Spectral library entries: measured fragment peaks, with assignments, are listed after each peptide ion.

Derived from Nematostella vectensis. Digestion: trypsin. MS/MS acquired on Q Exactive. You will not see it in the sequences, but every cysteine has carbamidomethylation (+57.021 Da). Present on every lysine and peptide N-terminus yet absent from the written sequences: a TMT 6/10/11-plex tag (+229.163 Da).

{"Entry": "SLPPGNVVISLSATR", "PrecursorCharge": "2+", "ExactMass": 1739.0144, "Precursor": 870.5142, "peaks": [[100.1121, 3], [101.0708, 9], [101.1152, 7], [102.0549, 3], [110.0712, 20], [112.0868, 3, "imm R-NH3"], [113.0708, 3], [115.0863, 4], [120.0805, 9], [133.0425, 5], [136.0752, 14], [138.0546, 3], [140.0466, 13], [155.0809, 5, "PG internal"], [158.0918, 7, "y1-NH3"], [158.1358, 5], [168.0648, 4], [175.1182, 36, "y1"], [175.1554, 3], [176.1588, 20], [183.1480, 4], [188.1587, 10], [199.1076, 3], [230.1692, 82, "tag ion"], [247.1957, 3], [248.1798, 14], [257.0940, 3], [259.1393, 5, "y2-NH3"], [266.0782, 4], [269.1235, 3, "PGN internal"], [272.1712, 4], [273.2109, 4], [276.1661, 4, "y2"], [287.1913, 6], [289.2054, 10, "a1"], [299.1906, 4], [307.1042, 4], [313.2438, 3], [315.2584, 3], [317.2007, 77, "b1"], [342.1832, 4], [343.2535, 6], [347.2026, 3, "y3"], [358.2282, 4], [361.7311, 3], [366.1768, 4, "PPGN internal"], [368.1921, 5, "PGNV internal"], [370.1796, 4], [376.2740, 18], [384.2802, 4], [400.2751, 6], [402.2898, 39, "a2"], [412.2746, 10, "b2-H2O"], [421.2473, 3], [430.2848, 72, "b2"], [433.2973, 3], [434.2331, 3, "y4"], [434.2596, 3], [447.7649, 9], [453.2095, 3], [460.2892, 3], [465.2470, 3, "PPGNV internal"], [468.2462, 3], [489.3605, 4], [497.3002, 5], [547.3195, 3, "y5"], [564.3120, 6, "PPGNVV internal"], [581.3282, 6], [607.3464, 4, "y12^2"], [615.3737, 4], [634.3483, 4, "y6"], [646.8694, 3, "y13-H2O^2"], [649.3516, 3], [655.8723, 49, "y13^2"], [677.3984, 5], [686.4100, 4], [694.4120, 5], [701.4352, 4], [747.4343, 8, "y7"], [771.3851, 3], [795.4557, 7, "b6"], [838.4322, 3], [846.5049, 7, "y8"], [894.5203, 7, "b7"], [945.5717, 5, "y9"], [968.6327, 4], [993.5910, 5, "b8"], [1059.6104, 4, "y10"], [1106.6801, 3, "b9"], [1116.6392, 8, "y11"], [1139.7395, 6], [1213.6835, 29, "y12"], [1292.7313, 10, "y13-H2O"], [1310.7371, 100, "y13"], [1423.8138, 9, "y14"], [1510.8511, 11], [1564.8695, 3], [1581.8934, 15], [1582.8911, 33], [1722.0018, 8]]}
Estimated probability: 99%

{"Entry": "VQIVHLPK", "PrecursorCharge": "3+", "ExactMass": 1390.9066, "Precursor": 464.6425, "peaks": [[110.0710, 100, "imm H"], [120.0803, 3], [136.0750, 1], [166.0602, 2], [175.1181, 2], [176.1586, 2], [188.1586, 1], [201.1374, 1], [209.1387, 1, "VH-CO internal"], [223.1539, 6, "HL-CO internal"], [226.0964, 2], [229.1515, 3], [230.1689, 20, "tag ion"], [237.1337, 1, "VH internal"], [248.1793, 5], [251.1489, 4, "HL internal"], [256.1480, 27], [289.1694, 3], [315.2009, 2], [315.2577, 2], [316.1979, 4], [329.2367, 4, "b1"], [343.2525, 3], [350.7576, 2], [375.2704, 1], [376.2736, 18, "y1"], [408.2897, 1], [456.3358, 2], [457.2948, 22, "b2"], [472.3234, 4], [473.3262, 87, "y2"], [542.3832, 7, "a3"], [569.3743, 2], [570.3784, 36, "b3"], [586.4094, 6, "y3"], [641.4509, 4, "a4"], [668.4440, 2], [669.4459, 49, "b4"], [723.4681, 2, "y4"], [762.5135, 2], [771.5383, 2], [778.5089, 5, "a5"], [806.5043, 14, "b5"]]}
Estimated probability: 99%

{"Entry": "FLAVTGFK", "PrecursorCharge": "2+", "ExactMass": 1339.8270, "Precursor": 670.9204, "peaks": [[100.1029, 1], [110.0710, 6], [120.0804, 3, "imm F"], [158.1352, 4], [176.1586, 15], [185.1275, 1, "LA internal"], [188.1587, 10], [201.1222, 1, "VT internal"], [219.1456, 3], [220.1088, 1], [229.1653, 3], [229.1848, 1], [230.1689, 100, "tag ion"], [248.1791, 3], [295.2057, 1], [313.2418, 1], [330.2684, 1], [343.2521, 1], [349.2415, 22, "a1"], [359.2472, 1, "y1-NH3"], [376.2336, 2], [376.2529, 2], [376.2734, 25, "y1"], [377.2365, 61, "b1"], [423.2337, 2], [462.3254, 10, "a2"], [490.3201, 42, "b2"], [523.2845, 1], [523.3412, 13, "y2"], [524.2819, 4], [533.3619, 5, "a3"], [561.3568, 57, "b3"], [580.3624, 28, "y3"], [622.3525, 2], [632.4300, 5, "a4"], [637.3809, 2], [648.9061, 5], [660.4243, 31, "b4"], [661.9113, 4, "precursor-H2O^2"], [663.4002, 2, "y4-H2O"], [681.4094, 48, "y4"], [717.4370, 3], [733.4756, 1, "a5"], [743.4617, 1, "b5-H2O"], [761.4714, 16, "b5"], [774.4661, 1], [780.4775, 28, "y5"], [800.4810, 3, "b6-H2O"], [807.4794, 2], [818.4920, 9, "b6"], [833.5053, 1, "y6-H2O"], [851.5135, 32, "y6"], [937.5647, 4, "a7"], [946.5882, 1, "y7-H2O"], [954.5347, 1], [964.5969, 26, "y7"], [965.5585, 8, "b7"], [983.5712, 3], [1026.5681, 2], [1111.6654, 14], [1139.6721, 2], [1153.6737, 1], [1164.6938, 2], [1165.6852, 5], [1182.7029, 28], [1183.6991, 67]]}
Estimated probability: 99%

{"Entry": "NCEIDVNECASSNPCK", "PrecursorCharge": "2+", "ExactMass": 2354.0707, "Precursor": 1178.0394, "peaks": [[112.0865, 1], [140.0463, 2], [145.0488, 2], [171.0754, 3], [175.1180, 21], [175.1553, 3], [186.0751, 2], [188.1586, 2], [214.0698, 6], [230.1689, 30, "tag ion"], [271.0908, 17], [310.1489, 2], [316.2162, 2, "a1"], [344.2110, 8, "b1"], [347.1653, 33], [356.1796, 2], [376.2736, 11, "y1"], [476.2440, 2, "a2"], [496.2017, 2], [504.2406, 4, "b2"], [530.3478, 2], [536.3032, 2, "y2"], [570.3062, 2], [605.2885, 4, "a3"], [633.2833, 14, "b3"], [633.3563, 38, "y3"], [707.3496, 2], [710.3439, 1], [718.3721, 2, "a4"], [746.3649, 8, "b4"], [747.3948, 5, "y4"], [756.4067, 2], [820.4357, 2], [821.4388, 4], [842.3600, 4], [861.3925, 27, "b5"], [899.3799, 6], [921.4555, 6, "y6"], [942.4677, 6], [942.8026, 5], [948.4940, 2], [960.4608, 8, "b6"], [963.5139, 2], [992.4983, 4, "y7"], [999.5173, 1], [1022.1777, 2], [1030.8506, 3], [1031.1787, 4], [1031.5104, 2], [1036.5186, 8], [1036.8527, 54], [1037.1862, 54], [1037.5190, 16], [1055.5215, 2], [1055.8516, 2], [1064.1877, 5], [1064.5188, 6], [1064.8517, 2], [1069.8612, 9], [1070.1910, 85], [1070.5242, 100], [1070.8568, 30], [1074.5031, 5, "b7"], [1090.8687, 5], [1091.2020, 7], [1091.5293, 3], [1124.2074, 9], [1124.5406, 14], [1124.8751, 4], [1133.0306, 3], [1144.8873, 5], [1145.2212, 6], [1145.5535, 2], [1152.5269, 4, "y8"], [1161.0184, 3], [1161.5735, 2], [1169.5311, 12, "precursor-NH3^2"], [1182.5320, 9], [1203.5447, 4, "b8"], [1281.5671, 2, "y9"], [1353.6489, 1], [1363.5752, 2, "b9"], [1395.6053, 5, "y10"], [1412.6937, 2], [1434.6069, 2, "b10"], [1494.6781, 5, "y11"], [1609.6954, 4, "y12"], [1667.8490, 6], [1705.7124, 2], [1706.6876, 2], [1722.7170, 3, "b13"], [1723.7227, 8], [1897.9894, 10], [1912.9501, 2], [1927.0170, 4], [1999.0370, 3], [2026.0330, 4], [2197.1050, 3], [2198.9480, 7], [2339.0410, 28]]}
Estimated probability: 99%

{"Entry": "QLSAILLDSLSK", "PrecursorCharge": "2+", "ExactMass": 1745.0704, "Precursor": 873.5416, "peaks": [[100.1030, 2], [120.0803, 2], [158.1351, 4], [176.1586, 24], [186.1115, 2], [188.1584, 9], [201.1221, 2, "LS internal"], [214.1060, 3], [227.1742, 2, "IL internal"], [229.1651, 3], [230.0761, 2], [230.1689, 100, "tag ion"], [247.1953, 5], [254.1488, 2, "LSA-H2O internal"], [272.1589, 4, "LSA internal"], [313.2416, 2], [330.2318, 24, "a1"], [330.2690, 2], [343.2532, 1], [357.2235, 2], [357.2454, 3], [358.2266, 87, "b1"], [367.2325, 2], [371.7349, 1], [375.2697, 1], [376.2736, 36, "y1"], [379.1245, 2], [385.2420, 4, "LSAI internal"], [442.3143, 1], [443.1753, 2], [443.3151, 12, "a2"], [445.2961, 2, "y2-H2O"], [462.3048, 1], [463.3055, 42, "y2"], [470.3334, 1], [471.3105, 44, "b2"], [480.3167, 2], [498.3268, 2], [506.2940, 2], [528.3328, 1], [530.3461, 5, "a3"], [540.3306, 4, "b3-H2O"], [558.3420, 42, "b3"], [558.3865, 1], [576.3887, 12, "y3"], [585.3309, 1], [601.3829, 8, "a4"], [611.3677, 10, "b4-H2O"], [621.3202, 2], [629.3784, 60, "b4"], [633.4087, 1], [645.4074, 3, "y4-H2O"], [662.4186, 1], [663.4200, 82, "y4"], [714.4677, 9, "a5"], [725.4357, 2, "b5-NH3"], [734.4042, 2], [741.4658, 2], [742.4617, 63, "b5"], [760.4367, 2, "y5-H2O"], [761.4195, 1, "y5-NH3"], [777.4468, 2], [778.4458, 34, "y5"], [827.5502, 2, "a6"], [846.4852, 1], [846.5609, 4], [855.5448, 46, "b6"], [858.5293, 4], [891.5289, 36, "y6"], [940.6317, 2, "a7"], [968.6282, 19, "b7"], [986.6014, 2, "y7-H2O"], [1004.6136, 46, "y7"], [1066.6251, 2, "b8-NH3"], [1083.6544, 41, "b8"], [1099.6761, 1, "y8-H2O"], [1117.6979, 21, "y8"], [1118.6328, 1], [1152.6753, 5, "b9-H2O"], [1170.6868, 11, "b9"], [1188.7318, 15, "y9"], [1231.7130, 1], [1255.7675, 2, "a10"], [1257.7511, 3, "y10-H2O"], [1265.7643, 6, "b10-H2O"], [1275.7640, 33, "y10"], [1283.7701, 4, "b10"], [1342.8085, 1, "a11"], [1352.7903, 2, "b11-H2O"], [1359.7781, 1], [1370.8062, 6, "b11"], [1388.8467, 26, "y11"], [1431.8138, 1], [1499.8729, 2], [1516.9092, 9], [1569.9275, 2], [1570.9279, 8], [1587.9429, 23], [1588.9418, 63], [1728.0566, 18]]}
Estimated probability: 99%